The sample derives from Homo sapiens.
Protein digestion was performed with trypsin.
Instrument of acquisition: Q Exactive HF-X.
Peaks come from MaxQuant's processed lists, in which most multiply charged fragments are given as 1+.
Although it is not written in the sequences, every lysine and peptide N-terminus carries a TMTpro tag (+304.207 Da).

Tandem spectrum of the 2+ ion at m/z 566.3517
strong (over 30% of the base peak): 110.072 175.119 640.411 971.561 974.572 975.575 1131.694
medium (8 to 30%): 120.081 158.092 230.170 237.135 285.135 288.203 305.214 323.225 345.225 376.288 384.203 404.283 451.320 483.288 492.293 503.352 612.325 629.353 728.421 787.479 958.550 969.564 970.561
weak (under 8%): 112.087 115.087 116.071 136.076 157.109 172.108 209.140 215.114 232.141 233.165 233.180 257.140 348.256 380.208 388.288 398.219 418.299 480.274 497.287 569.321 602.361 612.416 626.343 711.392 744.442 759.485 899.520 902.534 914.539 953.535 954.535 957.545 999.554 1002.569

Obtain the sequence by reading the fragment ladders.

The 2+ precursor ion, m/z 566.3517, has neutral mass 1130.689 Da.

Start at 19.018 (water plus a proton) and follow the y series from the C-terminus:
y1 175.119: +156.101 = R
y2 232.141: +57.022 = G
y3 345.225: +113.084 = L/I
y4 492.293: +147.068 = F
y5 629.353: +137.060 = H
y6 728.421: +99.068 = V
Delta mass, final y ion to intact peptide (MH+): 403.28 = V with the terminal +304.21

We read the b series from the N-terminus, starting from a proton (1.007):
b1 404.283: +403.276 = V with the terminal +304.21
b2 503.352: +99.069 = V
b3 640.411: +137.059 = H
b4 787.479: +147.068 = F
MH+ minus water minus the last b ion: 326.21 = a gap that this step does not resolve

The peptide in the match is VVHFLGR, at 1130.689 Da by calculation. The steps do not tell L from I, so the letters chosen there are not shown by the ladders.

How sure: 0.99
Fragment ions: H immonium at 110.072, R-17 immonium at 112.087, F immonium at 120.081, y1-18 at 157.109, y1-17 at 158.092, y1 at 175.119, y2-17 at 215.114, y2 at 232.141, cleaved tag at 305.214, y3 at 345.225, a1 at 376.288, int. VHF at 384.203, int. HFL at 398.219, b1 at 404.283, y4 at 492.293, int. VHFL at 497.287, b2 at 503.352, y5-17 at 612.325, a3 at 612.416, y5 at 629.353, b3 at 640.411, y6-17 at 711.392, y6 at 728.421, a4 at 759.485, b4 at 787.479, parent at 1131.694